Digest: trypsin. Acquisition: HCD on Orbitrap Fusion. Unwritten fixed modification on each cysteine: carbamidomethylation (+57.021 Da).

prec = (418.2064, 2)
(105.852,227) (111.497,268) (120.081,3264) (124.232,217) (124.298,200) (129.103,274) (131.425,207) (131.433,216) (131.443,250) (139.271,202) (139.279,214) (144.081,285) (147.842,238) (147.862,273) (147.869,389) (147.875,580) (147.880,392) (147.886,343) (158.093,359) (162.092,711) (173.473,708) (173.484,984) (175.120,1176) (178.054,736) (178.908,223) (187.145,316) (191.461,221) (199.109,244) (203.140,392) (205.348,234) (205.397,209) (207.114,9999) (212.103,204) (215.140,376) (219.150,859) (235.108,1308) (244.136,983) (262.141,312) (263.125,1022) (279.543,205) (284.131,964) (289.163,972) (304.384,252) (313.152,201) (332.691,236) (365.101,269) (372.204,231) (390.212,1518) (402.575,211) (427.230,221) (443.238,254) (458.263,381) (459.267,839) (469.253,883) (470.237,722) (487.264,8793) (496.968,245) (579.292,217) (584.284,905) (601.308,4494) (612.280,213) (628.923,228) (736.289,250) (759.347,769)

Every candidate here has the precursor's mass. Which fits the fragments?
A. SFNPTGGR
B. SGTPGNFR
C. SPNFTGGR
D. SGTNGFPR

The answer is A.

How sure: 99%
Peak assignments:
ion	m/z
imm F	120.08
y1-NH3	158.09
y1	175.12
PT internal	199.11
a2	207.11
NP internal	212.10
b2	235.11
y5 2+	244.14
y3	289.16
NPT internal	313.15
y4-H2O	372.20
y4	390.21
y5-H2O	469.25
y5-NH3	470.24
y5	487.26
y6-NH3	584.28
y6	601.31